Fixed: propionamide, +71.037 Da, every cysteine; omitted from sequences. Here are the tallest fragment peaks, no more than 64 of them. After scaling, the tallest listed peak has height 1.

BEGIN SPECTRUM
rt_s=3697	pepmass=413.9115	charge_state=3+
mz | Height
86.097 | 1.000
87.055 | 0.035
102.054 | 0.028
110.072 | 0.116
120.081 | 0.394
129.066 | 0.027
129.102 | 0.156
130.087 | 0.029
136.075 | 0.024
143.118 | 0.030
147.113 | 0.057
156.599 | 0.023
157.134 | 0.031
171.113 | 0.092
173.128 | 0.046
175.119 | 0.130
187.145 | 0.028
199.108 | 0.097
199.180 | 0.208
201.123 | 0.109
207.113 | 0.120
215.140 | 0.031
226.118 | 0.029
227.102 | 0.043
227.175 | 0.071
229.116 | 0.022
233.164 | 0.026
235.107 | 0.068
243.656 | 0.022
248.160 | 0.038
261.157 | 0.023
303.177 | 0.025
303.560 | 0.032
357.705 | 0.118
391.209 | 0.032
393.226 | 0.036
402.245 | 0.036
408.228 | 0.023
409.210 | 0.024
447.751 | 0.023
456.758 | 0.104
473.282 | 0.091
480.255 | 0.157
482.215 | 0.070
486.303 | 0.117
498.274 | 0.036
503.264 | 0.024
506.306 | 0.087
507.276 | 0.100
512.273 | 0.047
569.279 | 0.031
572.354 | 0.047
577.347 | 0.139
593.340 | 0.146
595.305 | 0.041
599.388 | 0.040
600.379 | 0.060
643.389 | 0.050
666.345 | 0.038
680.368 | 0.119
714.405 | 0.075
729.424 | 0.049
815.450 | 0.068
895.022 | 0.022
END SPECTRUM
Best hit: LLTPTHAFLAR (near certain)
Modifications: none
Chemical formula: C58H94N16O14
Explained intensity: 56%
Cleavages seen: 7 of 10
Protein: Microtubule associated protein 7 (MAP7, A0AAF6DLK6)
Taxon: Bos taurus
Neutral mass: 1238.713 Da
Residues the ladder does not order: F8-A10
Identified fragments: imm L/I 86.097, imm H 110.072, imm F 120.081, int(TP-CO) 171.113, y1+ 175.119, int(LT-CO) 187.145, int(TP) 199.108, a2+ 199.180, int(LT) 215.140, b2+ 227.175, y6++ 357.705, y7++ 408.228, y8-H2O++ 447.751, y8++ 456.758, y9-H2O++ 498.274, y4+ 506.306, y9++ 507.276, y5+ 577.347, y6+ 714.405, y7+ 815.450

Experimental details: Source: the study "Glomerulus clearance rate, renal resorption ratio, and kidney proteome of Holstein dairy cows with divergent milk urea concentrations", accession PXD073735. The sample was taken from Bos taurus. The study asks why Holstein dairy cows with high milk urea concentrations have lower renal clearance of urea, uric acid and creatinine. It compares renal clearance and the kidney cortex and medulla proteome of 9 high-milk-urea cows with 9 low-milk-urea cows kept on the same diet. Recorded for this sample: strain: German Holstein; material: kidney cortex and medulla; medium: total mixed ration, 15% crude protein. The digestion used trypsin. Tandem mass spectra were obtained on Q Exactive HF.